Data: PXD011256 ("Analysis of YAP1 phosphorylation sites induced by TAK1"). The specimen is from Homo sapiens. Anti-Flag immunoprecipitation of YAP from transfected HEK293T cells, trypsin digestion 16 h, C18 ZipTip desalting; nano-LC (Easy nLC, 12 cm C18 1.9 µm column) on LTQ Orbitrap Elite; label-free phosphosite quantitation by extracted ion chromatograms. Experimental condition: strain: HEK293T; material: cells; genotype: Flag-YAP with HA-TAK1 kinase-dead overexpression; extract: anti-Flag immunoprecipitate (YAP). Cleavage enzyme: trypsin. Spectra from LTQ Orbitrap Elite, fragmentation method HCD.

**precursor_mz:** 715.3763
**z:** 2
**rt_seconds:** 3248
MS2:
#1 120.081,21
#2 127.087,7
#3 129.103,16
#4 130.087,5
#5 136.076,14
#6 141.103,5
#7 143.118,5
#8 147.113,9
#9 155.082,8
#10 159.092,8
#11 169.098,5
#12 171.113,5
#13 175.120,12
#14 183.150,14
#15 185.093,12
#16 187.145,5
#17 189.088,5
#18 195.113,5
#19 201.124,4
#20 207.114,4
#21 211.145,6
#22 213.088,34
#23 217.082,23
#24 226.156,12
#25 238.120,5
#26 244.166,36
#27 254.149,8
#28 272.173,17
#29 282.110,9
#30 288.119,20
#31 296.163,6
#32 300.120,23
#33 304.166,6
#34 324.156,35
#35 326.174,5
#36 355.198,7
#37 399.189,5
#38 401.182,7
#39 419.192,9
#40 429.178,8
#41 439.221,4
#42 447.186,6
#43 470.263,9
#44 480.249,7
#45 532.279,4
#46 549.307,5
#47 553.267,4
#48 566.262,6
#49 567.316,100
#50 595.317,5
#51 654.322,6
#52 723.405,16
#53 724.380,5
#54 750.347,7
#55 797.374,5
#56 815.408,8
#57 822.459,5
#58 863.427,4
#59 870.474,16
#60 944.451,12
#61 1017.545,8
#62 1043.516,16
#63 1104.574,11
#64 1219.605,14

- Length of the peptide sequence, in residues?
  12 residues in total.

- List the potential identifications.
  LPDSFFK(+27.99)PPEPK
Chance of being right: 0.90

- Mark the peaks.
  [(567.316, "y(5)"), (244.166, "y(2)"), (324.156, "PPE internal"), (300.120, "PDS internal"), (120.081, "immonium F"), (129.103, "y(1)-18"), (723.405, "y(6)"), (870.474, "y(7)"), (183.150, "a(2)"), (1219.605, "y(10)"), (226.156, "y(2)-18"), (1104.574, "y(9)"), (147.113, "y(1)"), (470.263, "y(4)"), (282.110, "PDS-18 internal"), (1017.545, "y(8)"), (750.347, "PDSFFK(+27.99) internal"), (355.198, "y(3)-18"), (480.249, "K(+27.99)PPE internal"), (447.186, "PDSF internal"), (211.145, "b(2)"), (549.307, "y(5)-18"), (326.174, "b(3)"), (130.087, "y(1)-17"), (863.427, "b(7)")]

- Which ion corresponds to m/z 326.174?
  m/z 326.174 represents b(3), namely the first 3 residues (LPD), charge 1+.

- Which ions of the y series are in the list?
  y1, y2, y4, y5, y6, y7, y8, y9 and y10.

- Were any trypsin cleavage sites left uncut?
  Zero.